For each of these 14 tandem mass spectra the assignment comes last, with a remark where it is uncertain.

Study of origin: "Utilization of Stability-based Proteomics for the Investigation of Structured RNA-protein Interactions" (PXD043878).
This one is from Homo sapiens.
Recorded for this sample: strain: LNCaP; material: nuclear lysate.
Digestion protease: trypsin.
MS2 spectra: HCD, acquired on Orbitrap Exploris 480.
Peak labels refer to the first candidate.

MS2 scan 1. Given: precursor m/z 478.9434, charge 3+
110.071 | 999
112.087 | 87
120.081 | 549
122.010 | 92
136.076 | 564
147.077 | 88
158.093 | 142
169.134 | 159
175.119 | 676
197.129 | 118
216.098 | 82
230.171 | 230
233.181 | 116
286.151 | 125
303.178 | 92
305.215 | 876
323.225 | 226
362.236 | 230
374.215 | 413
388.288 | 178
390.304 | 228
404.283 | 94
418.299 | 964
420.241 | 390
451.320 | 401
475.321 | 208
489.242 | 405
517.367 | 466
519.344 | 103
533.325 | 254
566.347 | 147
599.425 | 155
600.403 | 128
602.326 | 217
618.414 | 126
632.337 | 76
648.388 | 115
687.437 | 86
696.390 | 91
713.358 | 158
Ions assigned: y1 (175.119); y2 (303.178); y3 (374.215); y4 (489.242); y5 (602.326); b1 (418.299); b2 (517.367); b3 (618.414); y1-NH3 (158.093); y2-NH3 (286.151); y6-NH3 (713.358); b3-H2O (600.403); b4-H2O (687.437); a1 (390.304); imm R-NH3 (112.087); intact tag (305.215)
Suggested sequence: [+304.2071]-LVTSQIDAQR (99%)
From protein: THO complex subunit 4 (ALYREF, Q86V81) | Specificity: one end was not made by the enzyme

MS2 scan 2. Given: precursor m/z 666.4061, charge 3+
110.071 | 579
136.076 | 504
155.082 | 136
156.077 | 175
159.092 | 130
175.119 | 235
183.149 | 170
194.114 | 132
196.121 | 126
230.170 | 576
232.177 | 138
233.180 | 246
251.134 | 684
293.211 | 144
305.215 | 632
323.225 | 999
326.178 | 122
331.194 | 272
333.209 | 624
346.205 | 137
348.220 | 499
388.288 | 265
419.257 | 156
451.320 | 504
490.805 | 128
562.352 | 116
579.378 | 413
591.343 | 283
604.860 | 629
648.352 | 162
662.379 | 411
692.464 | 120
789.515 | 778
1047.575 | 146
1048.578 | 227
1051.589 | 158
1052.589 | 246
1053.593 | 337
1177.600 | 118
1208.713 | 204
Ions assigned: y1 (451.320); y2 (579.378); y3 (692.464); y4 (789.515); b1 (419.257); b3++ (490.805); b5 (1208.713); b5++ (604.860); y2-NH3 (562.352); intact tag (305.215)
Suggested sequence: [+304.2071]-NK[+304.2071]ELDPIQK[+304.2071] (99%)
From protein: ATP synthase peripheral stalk subunit F6, mitochondrial (ATP5PF, P18859) | Specificity: one end was not made by the enzyme

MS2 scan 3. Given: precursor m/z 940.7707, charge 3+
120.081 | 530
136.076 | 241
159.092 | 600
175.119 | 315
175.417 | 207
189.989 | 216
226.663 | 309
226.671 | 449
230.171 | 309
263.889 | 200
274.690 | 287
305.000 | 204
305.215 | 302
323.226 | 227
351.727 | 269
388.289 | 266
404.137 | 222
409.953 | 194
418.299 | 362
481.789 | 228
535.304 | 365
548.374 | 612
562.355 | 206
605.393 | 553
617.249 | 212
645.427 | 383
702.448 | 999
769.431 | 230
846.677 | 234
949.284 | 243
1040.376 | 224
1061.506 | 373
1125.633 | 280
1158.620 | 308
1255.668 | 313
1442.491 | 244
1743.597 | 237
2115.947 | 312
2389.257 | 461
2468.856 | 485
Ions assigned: y2 (548.374); y2++ (274.690); y3 (605.393); y4 (702.448); y4++ (351.727); y6++ (481.789); b2 (535.304); b7 (1061.506); imm F (120.081); imm Y (136.076); imm W (159.092); intact tag (305.215)
Suggested sequence: [+304.2071]-ETPQADDFWC[+45.9877]EGEPYPGPK[+304.2071] (90%)
From protein: 2-aminoethanethiol dioxygenase (ADO, Q96SZ5) | Specificity: one end was not made by the enzyme

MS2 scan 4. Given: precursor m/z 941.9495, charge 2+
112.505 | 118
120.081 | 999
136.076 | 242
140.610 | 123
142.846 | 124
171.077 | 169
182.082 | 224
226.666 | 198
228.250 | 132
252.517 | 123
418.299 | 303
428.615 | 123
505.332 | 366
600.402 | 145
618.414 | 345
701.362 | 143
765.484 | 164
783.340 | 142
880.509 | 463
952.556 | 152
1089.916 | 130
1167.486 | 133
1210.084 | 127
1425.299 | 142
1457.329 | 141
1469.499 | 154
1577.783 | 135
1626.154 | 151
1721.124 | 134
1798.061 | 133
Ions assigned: y1 (182.082); b1 (418.299); b2 (505.332); b3 (618.414); b4 (765.484); b5 (880.509); b3-H2O (600.402); imm F (120.081); imm Y (136.076)
Suggested sequence: [+304.2071]-LSIFDANESGFESY (90%)
From protein: DNA (cytosine-5)-methyltransferase 1 (DNMT1, P26358) | Specificity: one end was not made by the enzyme

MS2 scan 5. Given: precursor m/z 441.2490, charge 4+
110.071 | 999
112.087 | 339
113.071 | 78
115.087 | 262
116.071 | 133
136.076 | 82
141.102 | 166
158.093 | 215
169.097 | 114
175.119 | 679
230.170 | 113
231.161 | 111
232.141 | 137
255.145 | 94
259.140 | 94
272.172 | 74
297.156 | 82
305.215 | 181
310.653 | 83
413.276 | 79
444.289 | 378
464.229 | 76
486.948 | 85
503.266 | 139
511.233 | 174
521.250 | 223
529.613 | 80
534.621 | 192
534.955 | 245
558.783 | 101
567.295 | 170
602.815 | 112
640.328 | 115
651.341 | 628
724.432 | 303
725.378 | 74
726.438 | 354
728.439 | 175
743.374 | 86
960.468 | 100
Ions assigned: y1 (175.119); y4 (464.229); y5 (521.250); y9++ (503.266); y10++ (567.295); y11++ (602.815); y12++ (651.341); b1++ (231.161); y1-NH3 (158.093); y2-NH3 (259.140); y10-NH3++ (558.783); PAQ internal (297.156); imm R-NH3 (112.087); intact tag (305.215)
Suggested sequence: [+304.2071]-RPAQSVNR[+28.0313]GGMTR (80%)

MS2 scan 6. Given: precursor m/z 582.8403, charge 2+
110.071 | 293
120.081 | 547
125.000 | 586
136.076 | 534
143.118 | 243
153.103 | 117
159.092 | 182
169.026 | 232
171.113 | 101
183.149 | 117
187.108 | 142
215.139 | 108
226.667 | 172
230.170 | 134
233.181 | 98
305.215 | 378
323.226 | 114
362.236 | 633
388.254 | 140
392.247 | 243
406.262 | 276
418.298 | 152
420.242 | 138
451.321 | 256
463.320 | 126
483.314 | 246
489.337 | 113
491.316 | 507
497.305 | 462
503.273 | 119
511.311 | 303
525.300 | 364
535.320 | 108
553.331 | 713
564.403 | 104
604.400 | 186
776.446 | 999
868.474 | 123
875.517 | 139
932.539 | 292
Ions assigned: b1 (392.247); b2 (491.316); b3 (604.400); b5 (776.446); b6 (875.517); b7 (932.539); y2-H2O (215.139); a2 (463.320); intact tag (305.215)
Suggested sequence: [+304.2071]-SVLGDVGIT (99%)
From protein: Alpha-1-antiproteinase (SERPINA1, P34955) | Specificity: one end was not made by the enzyme

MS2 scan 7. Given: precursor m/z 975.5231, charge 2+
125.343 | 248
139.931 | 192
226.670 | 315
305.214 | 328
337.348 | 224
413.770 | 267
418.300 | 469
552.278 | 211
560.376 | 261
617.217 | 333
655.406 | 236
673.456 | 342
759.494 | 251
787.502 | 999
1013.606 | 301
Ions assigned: b1 (418.300); b3 (560.376); b4 (673.456); b5 (787.502); b7 (1013.606); intact tag (305.214)
Suggested sequence: [+304.2071]-LAALNPESNTAGLDIF (90%)
From protein: Chloride intracellular channel protein 1 (CLIC1, O00299) | Specificity: one end was not made by the enzyme

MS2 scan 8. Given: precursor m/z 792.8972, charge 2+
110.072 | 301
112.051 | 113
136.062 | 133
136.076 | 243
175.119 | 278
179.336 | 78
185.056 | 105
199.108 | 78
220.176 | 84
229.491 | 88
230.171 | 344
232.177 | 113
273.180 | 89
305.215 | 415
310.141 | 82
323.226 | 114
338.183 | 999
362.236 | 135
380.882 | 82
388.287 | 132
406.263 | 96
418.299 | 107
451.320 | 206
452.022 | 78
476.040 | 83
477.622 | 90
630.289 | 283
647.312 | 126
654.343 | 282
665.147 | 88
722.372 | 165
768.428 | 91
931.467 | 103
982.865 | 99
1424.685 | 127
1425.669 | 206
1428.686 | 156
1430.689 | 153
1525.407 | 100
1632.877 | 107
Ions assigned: y1 (175.119); y2 (338.183); y5 (647.312); y8 (931.467); b1 (362.236); b3 (654.343); y5-NH3 (630.289); PPD internal (310.141); imm Y (136.076); intact tag (305.215)
Suggested sequence: [+304.2071]-GYEIGNPPDYR (99%)
From protein: Low molecular weight phosphotyrosine protein phosphatase (ACP1, P24666) | Specificity: one end was not made by the enzyme

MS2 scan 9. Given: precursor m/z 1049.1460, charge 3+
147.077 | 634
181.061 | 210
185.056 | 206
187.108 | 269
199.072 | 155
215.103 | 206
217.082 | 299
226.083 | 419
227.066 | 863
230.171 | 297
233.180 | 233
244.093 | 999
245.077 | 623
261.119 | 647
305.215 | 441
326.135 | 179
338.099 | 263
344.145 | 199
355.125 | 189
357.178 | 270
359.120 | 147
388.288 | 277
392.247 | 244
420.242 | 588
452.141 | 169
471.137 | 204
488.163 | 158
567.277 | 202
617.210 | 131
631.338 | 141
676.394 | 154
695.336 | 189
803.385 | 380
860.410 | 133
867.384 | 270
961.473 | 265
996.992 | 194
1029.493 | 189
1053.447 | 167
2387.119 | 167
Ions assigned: y1 (147.077); y2 (261.119); b1 (420.242); b2 (567.277); b3 (695.336); b5 (867.384); b7 (1053.447); y2-NH3 (244.093); y4-NH3 (488.163); y5-NH3 (617.210); b3-CH4SO (631.338); b5-CH4SO (803.385); b6-CH4SO (860.410); a1 (392.247); DVE-H2O internal (326.135); DVE internal (344.145); LQD internal (357.178); DEN internal (359.120); NK[+304.2071]E internal (676.394); intact tag (305.215)
Suggested sequence: [+304.2071]-DM[+15.9949]QGDGEEQNK[+304.2071]EALQDVEDENQ (90%)
From protein: 14-3-3 protein epsilon (YWHAE, P62258) | Specificity: one end was not made by the enzyme

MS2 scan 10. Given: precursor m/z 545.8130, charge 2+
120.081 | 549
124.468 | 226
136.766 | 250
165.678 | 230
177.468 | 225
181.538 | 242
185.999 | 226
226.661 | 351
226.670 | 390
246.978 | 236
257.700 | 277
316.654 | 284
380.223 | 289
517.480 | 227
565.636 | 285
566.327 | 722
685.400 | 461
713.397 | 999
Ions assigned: no assignments
Suggested sequence: unassigned

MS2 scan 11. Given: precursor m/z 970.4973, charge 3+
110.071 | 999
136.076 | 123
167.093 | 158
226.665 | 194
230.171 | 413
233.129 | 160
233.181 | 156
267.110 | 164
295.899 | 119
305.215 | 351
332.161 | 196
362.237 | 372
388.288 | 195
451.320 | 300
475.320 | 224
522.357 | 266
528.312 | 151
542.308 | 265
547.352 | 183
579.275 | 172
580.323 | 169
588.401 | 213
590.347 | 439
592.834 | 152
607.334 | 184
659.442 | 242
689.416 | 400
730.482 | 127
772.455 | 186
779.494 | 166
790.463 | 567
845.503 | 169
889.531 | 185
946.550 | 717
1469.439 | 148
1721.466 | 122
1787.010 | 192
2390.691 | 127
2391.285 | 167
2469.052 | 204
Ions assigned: y6 (579.275); b1 (362.237); b3 (590.347); b4 (689.416); b5 (790.463); b6 (889.531); b7 (946.550); b8++ (542.308); b5-H2O (772.455); HE internal (267.110); PYA internal (332.161); GGK[+304.2071] internal (547.352); imm H (110.071); imm Y (136.076); intact tag (305.215)
Suggested sequence: [+304.2071]-GVEVTVGHEQEEGGK[+304.2071]WPYAGTA (90%)
From protein: Glutamine amidotransferase-like class 1 domain-containing protein 3, mitochondrial (GATD3, P0DPI2) | Specificity: one end was not made by the enzyme

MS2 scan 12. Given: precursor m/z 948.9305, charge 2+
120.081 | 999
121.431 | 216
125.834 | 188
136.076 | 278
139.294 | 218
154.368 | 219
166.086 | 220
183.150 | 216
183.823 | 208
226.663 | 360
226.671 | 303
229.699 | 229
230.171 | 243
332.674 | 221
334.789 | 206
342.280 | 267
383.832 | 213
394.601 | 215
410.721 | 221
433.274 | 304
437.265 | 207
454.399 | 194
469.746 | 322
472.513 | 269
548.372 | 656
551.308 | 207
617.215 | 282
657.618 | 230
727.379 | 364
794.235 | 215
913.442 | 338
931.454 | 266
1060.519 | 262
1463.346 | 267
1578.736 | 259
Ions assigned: y1 (166.086); b1 (433.274); b3 (727.379); b5 (913.442); b6 (1060.519); imm F (120.081); imm Y (136.076)
Suggested sequence: [+304.2071]-QYMEGFNDELEAF (75%)

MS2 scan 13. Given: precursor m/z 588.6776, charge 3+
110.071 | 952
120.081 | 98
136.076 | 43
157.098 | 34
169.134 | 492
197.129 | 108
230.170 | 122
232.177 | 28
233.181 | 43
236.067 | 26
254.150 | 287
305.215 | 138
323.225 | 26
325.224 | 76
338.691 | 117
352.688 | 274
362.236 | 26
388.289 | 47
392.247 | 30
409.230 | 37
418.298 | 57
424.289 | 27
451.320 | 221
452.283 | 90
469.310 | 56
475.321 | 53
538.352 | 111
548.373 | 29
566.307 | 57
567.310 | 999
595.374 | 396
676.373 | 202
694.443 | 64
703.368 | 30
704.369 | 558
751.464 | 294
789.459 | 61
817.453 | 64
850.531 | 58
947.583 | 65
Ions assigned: y1 (451.320); y2 (538.352); y3 (595.374); y4 (694.443); y5 (751.464); y6 (850.531); y7 (947.583); b1 (452.283); b2 (567.310); b3 (704.369); b3++ (352.688); b4 (817.453); b4++ (409.230); a1 (424.289); a3 (676.373); a4 (789.459); VG internal (157.098); PV-CO internal (169.134); PV internal (197.129); PVG internal (254.150); imm H (110.071); imm F (120.081); intact tag (305.215)
Suggested sequence: [+304.2071]-FDHIPVGVGSK[+304.2071] (99%)
From protein: RNA-splicing ligase RtcB homolog (RTCB, Q9Y3I0) | Specificity: one end was not made by the enzyme

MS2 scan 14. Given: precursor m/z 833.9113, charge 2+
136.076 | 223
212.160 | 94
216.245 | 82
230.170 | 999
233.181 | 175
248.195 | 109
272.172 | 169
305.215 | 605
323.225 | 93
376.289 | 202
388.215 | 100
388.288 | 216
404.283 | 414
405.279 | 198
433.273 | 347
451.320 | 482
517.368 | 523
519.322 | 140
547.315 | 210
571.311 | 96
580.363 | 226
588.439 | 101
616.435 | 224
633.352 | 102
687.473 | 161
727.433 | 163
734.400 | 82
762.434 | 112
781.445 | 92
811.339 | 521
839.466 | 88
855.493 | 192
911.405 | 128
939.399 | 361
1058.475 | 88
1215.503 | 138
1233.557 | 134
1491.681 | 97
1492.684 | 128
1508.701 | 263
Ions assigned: y1 (451.320); y2 (580.363); y3 (727.433); y4 (855.493); y7 (1233.557); b1 (433.273); b2 (547.315); b4 (811.339); b5 (939.399); b7 (1215.503); a1 (405.279); a2 (519.322); a5 (911.405); intact tag (305.215)
Suggested sequence: [+304.2071]-QNC[+45.9877]DQFEK[+304.2071] selected as M+1 (99%)
From protein: Albumin (ALB, P02769)